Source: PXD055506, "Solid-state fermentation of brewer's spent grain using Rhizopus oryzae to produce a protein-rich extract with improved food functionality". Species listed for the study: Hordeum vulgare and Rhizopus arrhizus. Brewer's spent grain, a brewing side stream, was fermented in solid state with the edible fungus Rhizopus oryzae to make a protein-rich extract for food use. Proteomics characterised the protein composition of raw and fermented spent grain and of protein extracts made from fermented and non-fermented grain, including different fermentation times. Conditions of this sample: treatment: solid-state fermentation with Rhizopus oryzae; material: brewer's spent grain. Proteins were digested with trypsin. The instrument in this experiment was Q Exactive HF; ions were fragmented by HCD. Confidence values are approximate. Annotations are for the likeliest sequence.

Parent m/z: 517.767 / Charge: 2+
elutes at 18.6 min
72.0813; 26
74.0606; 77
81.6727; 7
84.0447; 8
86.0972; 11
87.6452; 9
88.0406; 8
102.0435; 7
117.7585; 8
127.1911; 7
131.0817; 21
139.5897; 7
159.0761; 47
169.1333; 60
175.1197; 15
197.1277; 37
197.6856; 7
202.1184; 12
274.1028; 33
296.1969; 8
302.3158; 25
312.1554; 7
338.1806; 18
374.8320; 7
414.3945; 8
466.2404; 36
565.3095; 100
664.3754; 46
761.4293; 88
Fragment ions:
- y_1 +R, 175.1197
- y_2 +Y, 338.1806
- y_3 +Q, 466.2404
- y_4 +V, 565.3095
- y_5 +V, 664.3754
- y_6 +P, 761.4293
- b_2 +TG, 159.0761
- b_3 +D, 274.1028
- a_1, 74.0606
- a_2, 131.0817
- int(PV-CO), 169.1333
- int(PV), 197.1277
- int(PVV), 296.1969
- int(DPV), 312.1554
- imm(V), 72.0813
- imm(Q-NH3), 84.0447
- imm(D), 88.0406
Match: TGDPVVQYR
Confidence: high
Other candidates: none in contention
Modified residues: none; Monoisotopic mass: 1033.5193 Da; Explained intensity: 85%; Cleavages seen: 7 of 8; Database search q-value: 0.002; Precursor neutral mass: 1033.519 Da; Residues the ladder does not order: T1-G2